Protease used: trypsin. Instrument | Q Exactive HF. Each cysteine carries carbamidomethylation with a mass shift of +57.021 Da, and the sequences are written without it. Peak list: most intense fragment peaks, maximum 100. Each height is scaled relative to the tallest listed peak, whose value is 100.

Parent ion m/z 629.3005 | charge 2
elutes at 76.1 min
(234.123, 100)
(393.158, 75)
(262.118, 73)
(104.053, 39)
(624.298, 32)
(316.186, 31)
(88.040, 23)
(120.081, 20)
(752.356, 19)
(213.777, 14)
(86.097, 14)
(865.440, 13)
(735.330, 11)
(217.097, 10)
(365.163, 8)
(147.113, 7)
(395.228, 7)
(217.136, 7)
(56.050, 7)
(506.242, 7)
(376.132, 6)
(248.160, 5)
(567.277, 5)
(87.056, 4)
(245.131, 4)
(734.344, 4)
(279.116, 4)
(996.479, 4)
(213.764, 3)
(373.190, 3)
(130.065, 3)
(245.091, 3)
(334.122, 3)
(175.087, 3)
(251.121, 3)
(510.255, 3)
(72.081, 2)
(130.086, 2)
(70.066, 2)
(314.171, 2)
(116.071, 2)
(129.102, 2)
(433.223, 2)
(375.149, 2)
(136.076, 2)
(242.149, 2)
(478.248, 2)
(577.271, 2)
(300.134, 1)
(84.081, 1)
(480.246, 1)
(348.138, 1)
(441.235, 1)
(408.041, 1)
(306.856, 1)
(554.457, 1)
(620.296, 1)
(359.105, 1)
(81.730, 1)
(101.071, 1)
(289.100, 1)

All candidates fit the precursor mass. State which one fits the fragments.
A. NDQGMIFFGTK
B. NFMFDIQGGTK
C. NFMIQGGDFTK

It's C: NFMIQGGDFTK. Series b and y, matched ions: 2 for A, 7 for B and 13 for C.

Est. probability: 99%
Explained peaks:
234.123	a2
393.158	b3
262.118	b2
104.053	Imm-M
624.298	y6
88.040	Imm-D
120.081	Imm-F
752.356	y7
86.097	Imm-L/I
865.440	y8
735.330	y7-17
365.163	a3
147.113	y1
395.228	y3
217.136	internal-MI-28
506.242	b4
376.132	b3-17
248.160	y2
567.277	y5
87.056	a1
245.131	internal-MI
734.344	y7-18
279.116	internal-FM
996.479	y9
373.190	internal-MIQ
245.091	b2-17
251.121	internal-FM-28
510.255	y4
130.086	y1-17
129.102	y1-18
433.223	y8^2
375.149	b3-18
242.149	internal-IQ
478.248	a4
84.081	Imm-K-17
620.296	p-18^2
101.071	Imm-Q